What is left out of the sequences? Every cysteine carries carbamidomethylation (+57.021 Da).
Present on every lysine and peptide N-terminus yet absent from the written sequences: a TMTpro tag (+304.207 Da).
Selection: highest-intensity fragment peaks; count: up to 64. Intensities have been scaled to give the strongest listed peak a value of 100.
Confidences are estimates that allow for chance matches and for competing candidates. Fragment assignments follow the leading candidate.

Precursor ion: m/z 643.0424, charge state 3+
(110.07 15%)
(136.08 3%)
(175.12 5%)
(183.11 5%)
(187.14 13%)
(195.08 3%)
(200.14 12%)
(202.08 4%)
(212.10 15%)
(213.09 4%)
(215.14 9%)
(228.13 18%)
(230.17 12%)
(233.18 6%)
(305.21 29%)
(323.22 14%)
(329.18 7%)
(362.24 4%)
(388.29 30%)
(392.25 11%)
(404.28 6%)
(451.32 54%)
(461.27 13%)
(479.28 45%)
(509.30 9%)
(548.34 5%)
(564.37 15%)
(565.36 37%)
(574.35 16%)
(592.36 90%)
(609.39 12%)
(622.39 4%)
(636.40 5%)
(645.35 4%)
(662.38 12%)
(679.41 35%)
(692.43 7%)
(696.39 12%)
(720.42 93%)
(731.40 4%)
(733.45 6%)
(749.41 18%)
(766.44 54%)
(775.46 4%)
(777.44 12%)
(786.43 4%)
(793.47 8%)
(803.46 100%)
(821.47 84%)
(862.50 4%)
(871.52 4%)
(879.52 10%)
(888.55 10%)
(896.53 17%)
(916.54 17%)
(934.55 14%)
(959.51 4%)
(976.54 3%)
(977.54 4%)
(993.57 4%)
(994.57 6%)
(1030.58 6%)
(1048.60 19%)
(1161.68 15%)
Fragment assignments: y1 (451.32), y2 (565.36), y3 (679.41), y4 (766.44), y5 (879.52), y6 (993.57), b1 (392.25), b2 (479.28), b3 (592.36), b4 (720.42), b5 (821.47), b6 (934.55), b7 (1048.60), b8 (1161.68), y2-NH3 (548.34), y3-NH3 (662.38), y4-NH3 (749.41), y5-NH3 (862.50), y6-NH3 (976.54), b2-H2O (461.27), b3-H2O (574.35), b5-H2O (803.46), b6-H2O (916.54), b7-H2O (1030.58), a3 (564.37), a4 (692.43), a5 (793.47), int. TL-CO (187.14), int. LN-CO (200.14), int. SN (202.08), int. TL (215.14), int. LN (228.13), int. SLQ (329.18), cleaved tag (305.21), y6-NH3 isotope (977.54)
Peptide candidates: {"SSLQTLNLSNNK": "high, 99%"}
Chemical formula: C70[13C]14H145N19[15N]4O27
Calculated mass: 1926.1031 Da
Intensity explained: 79%
Bond coverage: 11 of 11
Protein match: Ribonuclease inhibitor (LOC103051859, A0A9F2RBE4)
Measured neutral mass: 1926.105 Da

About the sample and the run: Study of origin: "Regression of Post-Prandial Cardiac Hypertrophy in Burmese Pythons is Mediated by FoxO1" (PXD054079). The sample comes from Python bivittatus. The sample: material: heart ventricle tissue; mixed: pooled feeding timepoints (TMT multiplex). Proteolytic enzyme: trypsin. Instrument: Q Exactive HF-X. Multiply charged fragments may be listed at their singly charged m/z, since the data were charge-deconvoluted.